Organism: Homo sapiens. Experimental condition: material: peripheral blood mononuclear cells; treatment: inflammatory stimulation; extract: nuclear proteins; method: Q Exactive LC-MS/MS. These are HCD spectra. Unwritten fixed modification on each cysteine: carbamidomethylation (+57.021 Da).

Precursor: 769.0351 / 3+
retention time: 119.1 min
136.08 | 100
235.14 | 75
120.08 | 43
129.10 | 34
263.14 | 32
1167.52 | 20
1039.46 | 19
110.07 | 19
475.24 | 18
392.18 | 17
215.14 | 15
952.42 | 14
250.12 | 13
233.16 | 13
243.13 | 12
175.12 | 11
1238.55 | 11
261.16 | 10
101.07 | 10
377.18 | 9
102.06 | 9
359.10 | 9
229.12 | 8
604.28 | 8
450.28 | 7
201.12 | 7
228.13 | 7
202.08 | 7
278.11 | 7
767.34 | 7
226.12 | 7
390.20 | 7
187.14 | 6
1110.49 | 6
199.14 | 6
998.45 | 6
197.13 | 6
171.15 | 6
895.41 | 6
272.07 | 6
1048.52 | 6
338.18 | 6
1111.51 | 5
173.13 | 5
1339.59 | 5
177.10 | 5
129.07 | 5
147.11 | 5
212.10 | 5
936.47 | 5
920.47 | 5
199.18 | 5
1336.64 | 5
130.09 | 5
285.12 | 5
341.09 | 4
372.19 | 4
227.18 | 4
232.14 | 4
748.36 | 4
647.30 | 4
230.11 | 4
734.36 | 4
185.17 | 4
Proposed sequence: YVELFLNSTAGASGGAYEHRY
Est. probability: 99%
Other candidates: nothing close
Modifications: none | Matched intensity: 71% | Protein match: Heterogeneous nuclear ribonucleoprotein H (HNRNPH1, P31943) | Organism: Homo sapiens
Peak labels: 338.18 [y2]; 475.24 [y3]; 604.28 [y4]; 767.34 [y5]; 895.41 [y7]; 952.42 [y8]; 1039.46 [y9]; 1110.49 [y10]; 1167.52 [y11]; 1238.55 [y12]; 1339.59 [y13]; 263.14 [b2]; 392.18 [b3]; 1336.64 [b13-17]; 235.14 [a2]; 101.07 [int. AG-28]; 129.07 [int. AG]; 201.12 [int. VE-28]; 202.08 [int. NS]; 212.10 [int. TAG-18]; 215.14 [int. EL-28]; 228.13 [int. LN]; 229.12 [int. VE]; 230.11 [int. TAG]; 233.16 [int. LF-28]; 243.13 [int. EL]; 261.16 [int. LF]; 372.19 [int. ELF-18]; 390.20 [int. ELF]; 102.06 [imm(E)]; 110.07 [imm(H)]; 120.08 [imm(F)]; 136.08 [imm(Y)]